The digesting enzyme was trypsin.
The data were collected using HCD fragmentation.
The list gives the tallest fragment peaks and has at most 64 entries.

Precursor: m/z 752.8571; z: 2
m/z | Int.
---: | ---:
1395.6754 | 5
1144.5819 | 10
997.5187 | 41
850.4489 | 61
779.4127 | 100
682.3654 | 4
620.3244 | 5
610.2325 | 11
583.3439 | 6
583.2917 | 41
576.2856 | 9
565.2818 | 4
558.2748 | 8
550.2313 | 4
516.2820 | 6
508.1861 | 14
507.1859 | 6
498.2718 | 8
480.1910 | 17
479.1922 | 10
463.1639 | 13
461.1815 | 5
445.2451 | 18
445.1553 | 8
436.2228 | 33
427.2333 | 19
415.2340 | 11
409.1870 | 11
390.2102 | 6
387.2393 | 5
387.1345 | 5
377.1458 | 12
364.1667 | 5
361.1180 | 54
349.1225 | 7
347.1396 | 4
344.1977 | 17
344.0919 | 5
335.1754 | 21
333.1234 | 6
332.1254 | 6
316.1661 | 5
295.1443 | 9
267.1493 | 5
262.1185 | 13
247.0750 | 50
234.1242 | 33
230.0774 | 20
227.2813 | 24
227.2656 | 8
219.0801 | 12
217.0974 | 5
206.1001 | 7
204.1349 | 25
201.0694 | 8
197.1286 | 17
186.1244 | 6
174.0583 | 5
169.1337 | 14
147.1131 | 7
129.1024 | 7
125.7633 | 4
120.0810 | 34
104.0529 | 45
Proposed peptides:
#1 MDNFFAPVFTMGK, near certain
Modifications: none; Calculated mass: 1503.6890 Da; Precursor error: +7.0 ppm; Matched intensity: 80%; Observed mass: 1503.700 Da; Cleavage: one end was not made by the enzyme; Order not fixed by the main ion series: M1-D2
Assignments: 104.0529 [imm(M)], 120.0810 [imm(F)], 129.1024 [y1-H2O], 147.1131 [y1], 169.1337 [int PV-CO], 186.1244 [y2-H2O], 197.1286 [int PV], 204.1349 [y2], 219.0801 [a2], 230.0774 [int DN], 234.1242 [int NF-CO], 247.0750 [b2], 262.1185 [int NF], 267.1493 [int FF-CO], 295.1443 [int FF], 316.1661 [int FAP], 333.1234 [a3], 335.1754 [y3], 344.0919 [b3-NH3], 344.1977 [int PVF], 361.1180 [b3], 377.1458 [int DNF], 390.2102 [y7(2+)], 409.1870 [int NFF], 415.2340 [int FAPV], 436.2228 [y4], 445.2451 [int PVFT], 480.1910 [a4], 508.1861 [b4], 565.2818 [y5-H2O], 576.2856 [int PVFTM], 583.2917 [y5], 682.3654 [y6], 779.4127 [y7], 850.4489 [y8], 997.5187 [y9], 1144.5819 [y10]